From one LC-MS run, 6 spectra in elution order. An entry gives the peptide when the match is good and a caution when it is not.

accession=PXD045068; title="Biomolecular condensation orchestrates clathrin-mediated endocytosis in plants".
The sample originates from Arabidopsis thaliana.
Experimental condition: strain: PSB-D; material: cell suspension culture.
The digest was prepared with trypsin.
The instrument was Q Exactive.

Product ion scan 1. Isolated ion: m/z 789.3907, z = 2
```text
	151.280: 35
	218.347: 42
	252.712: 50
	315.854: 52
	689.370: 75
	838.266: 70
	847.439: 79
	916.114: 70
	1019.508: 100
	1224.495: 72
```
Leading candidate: VSDKETASASGEVAAR (about even, 60%) / anything else (about even, 40%)
Measured neutral mass: 1576.767 Da
Assignments: 1019.508 = y11; 847.439 = y9; 689.370 = y7

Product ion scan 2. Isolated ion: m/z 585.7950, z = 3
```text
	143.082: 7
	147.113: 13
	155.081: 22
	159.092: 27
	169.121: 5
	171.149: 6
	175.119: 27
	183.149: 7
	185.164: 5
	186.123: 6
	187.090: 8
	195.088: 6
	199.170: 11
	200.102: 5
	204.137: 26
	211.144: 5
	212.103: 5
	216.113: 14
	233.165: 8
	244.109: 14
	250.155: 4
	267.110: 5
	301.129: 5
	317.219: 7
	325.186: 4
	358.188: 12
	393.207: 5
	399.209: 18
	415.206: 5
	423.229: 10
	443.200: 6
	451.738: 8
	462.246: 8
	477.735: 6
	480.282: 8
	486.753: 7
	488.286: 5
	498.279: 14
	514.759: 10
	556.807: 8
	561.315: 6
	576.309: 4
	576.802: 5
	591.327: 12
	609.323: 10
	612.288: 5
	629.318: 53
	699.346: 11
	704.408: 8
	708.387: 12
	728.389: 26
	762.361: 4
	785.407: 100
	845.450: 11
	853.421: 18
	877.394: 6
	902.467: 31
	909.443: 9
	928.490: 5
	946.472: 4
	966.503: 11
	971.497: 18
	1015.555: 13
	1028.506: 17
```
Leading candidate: unknown
Measured neutral mass: 1754.363 Da
Seems to contain ions of: AAGWGVMVSHR [z=2] - 143.082 = b2; 175.119 = y1; 200.102 = b3; 399.209 = y3; 498.279 = y4; 629.318 = y5; 728.389 = y6; 785.407 = y7; 1028.506 = y9

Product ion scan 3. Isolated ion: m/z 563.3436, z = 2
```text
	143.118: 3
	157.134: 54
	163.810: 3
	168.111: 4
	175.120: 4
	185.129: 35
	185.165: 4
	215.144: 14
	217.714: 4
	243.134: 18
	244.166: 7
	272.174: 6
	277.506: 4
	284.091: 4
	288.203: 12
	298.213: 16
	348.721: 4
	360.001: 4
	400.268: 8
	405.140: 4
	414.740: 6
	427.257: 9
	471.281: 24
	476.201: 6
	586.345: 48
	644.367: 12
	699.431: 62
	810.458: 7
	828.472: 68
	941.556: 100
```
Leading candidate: no reliable match
Measured neutral mass: 1124.673 Da

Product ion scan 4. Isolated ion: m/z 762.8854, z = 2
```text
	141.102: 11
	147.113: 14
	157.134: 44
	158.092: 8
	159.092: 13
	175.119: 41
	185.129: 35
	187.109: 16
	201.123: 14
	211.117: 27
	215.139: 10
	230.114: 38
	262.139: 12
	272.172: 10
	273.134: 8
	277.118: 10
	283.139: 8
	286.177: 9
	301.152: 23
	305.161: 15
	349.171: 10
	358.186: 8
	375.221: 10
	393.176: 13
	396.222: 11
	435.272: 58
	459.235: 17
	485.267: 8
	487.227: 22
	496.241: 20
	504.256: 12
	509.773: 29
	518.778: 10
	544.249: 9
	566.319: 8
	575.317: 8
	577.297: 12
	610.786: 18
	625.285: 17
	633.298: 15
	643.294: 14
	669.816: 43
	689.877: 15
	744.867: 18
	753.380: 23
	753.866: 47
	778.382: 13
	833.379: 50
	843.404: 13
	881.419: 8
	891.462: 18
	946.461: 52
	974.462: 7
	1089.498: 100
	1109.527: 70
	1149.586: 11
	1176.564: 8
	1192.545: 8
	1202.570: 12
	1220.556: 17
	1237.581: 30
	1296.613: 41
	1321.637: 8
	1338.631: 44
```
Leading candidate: none found
Measured neutral mass: 1523.756 Da
Seems to contain ions of: AITQYIAHEFSDK [z=2] - 147.113 = y1; 185.129 = b2; 262.139 = y2; 286.177 = b3; 349.171 = y3; 496.241 = y4; 577.297 = b5; 625.285 = y5; 833.379 = y7; 946.461 = y8; 1109.527 = y9; 1237.581 = y10; 1338.631 = y11

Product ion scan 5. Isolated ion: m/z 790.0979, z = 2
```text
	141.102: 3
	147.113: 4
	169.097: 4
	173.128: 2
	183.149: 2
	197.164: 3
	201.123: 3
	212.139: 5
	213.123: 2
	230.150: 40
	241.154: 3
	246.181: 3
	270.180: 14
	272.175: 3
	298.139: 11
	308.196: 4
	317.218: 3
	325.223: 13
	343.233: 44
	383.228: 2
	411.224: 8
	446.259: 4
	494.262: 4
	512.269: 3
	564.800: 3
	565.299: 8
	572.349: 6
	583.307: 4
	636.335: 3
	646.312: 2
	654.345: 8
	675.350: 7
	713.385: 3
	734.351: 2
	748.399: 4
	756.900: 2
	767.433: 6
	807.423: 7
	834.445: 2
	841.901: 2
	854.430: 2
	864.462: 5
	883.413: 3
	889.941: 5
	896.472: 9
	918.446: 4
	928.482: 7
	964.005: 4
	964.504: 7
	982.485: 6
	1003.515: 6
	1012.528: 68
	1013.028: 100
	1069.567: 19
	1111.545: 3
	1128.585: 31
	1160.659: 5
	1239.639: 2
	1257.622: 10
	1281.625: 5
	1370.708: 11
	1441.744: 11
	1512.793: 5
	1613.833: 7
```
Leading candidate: unidentified
Measured neutral mass: 1578.181 Da
Seems to contain ions of: TKIPAELTAALEPIKDNDEAVK [z=3] - 147.113 = y1; 230.150 = b2; 246.181 = y2; 317.218 = y3; 343.233 = b3; 446.259 = y4; 918.446 = y8; 1128.585 = y10; 1370.708 = y12; 1441.744 = y13; 1512.793 = y14; 1613.833 = y15

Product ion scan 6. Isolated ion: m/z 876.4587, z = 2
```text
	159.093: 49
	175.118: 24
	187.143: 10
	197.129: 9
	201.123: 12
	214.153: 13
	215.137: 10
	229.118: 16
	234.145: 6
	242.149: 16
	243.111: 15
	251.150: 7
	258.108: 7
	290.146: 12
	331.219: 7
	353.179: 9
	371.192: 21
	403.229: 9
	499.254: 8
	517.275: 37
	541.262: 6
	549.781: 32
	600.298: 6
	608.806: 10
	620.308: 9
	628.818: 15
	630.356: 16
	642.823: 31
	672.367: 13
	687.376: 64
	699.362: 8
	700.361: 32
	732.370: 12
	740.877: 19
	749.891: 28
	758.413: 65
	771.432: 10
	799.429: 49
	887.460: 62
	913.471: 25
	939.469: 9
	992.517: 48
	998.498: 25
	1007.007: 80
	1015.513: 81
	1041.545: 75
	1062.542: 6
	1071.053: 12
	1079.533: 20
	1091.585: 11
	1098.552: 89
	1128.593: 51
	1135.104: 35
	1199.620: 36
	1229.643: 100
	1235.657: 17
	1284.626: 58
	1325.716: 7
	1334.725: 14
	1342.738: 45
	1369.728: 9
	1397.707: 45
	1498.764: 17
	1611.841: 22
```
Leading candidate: unidentified
Measured neutral mass: 1750.903 Da
Seems to contain ions of: RVEESVVNQGWITLQEAGINLDR [z=3] - 175.118 = y1; 290.146 = y2; 403.229 = y3; 517.275 = y4; 630.356 = y5; 687.376 = y6; 700.361 = b6; 758.413 = y7; 799.429 = b7; 887.460 = y8; 913.471 = b8; 1015.513 = y9; 1098.552 = b10; 1128.593 = y10; 1229.643 = y11; 1284.626 = b11; 1342.738 = y12; 1498.764 = b13; 1611.841 = b14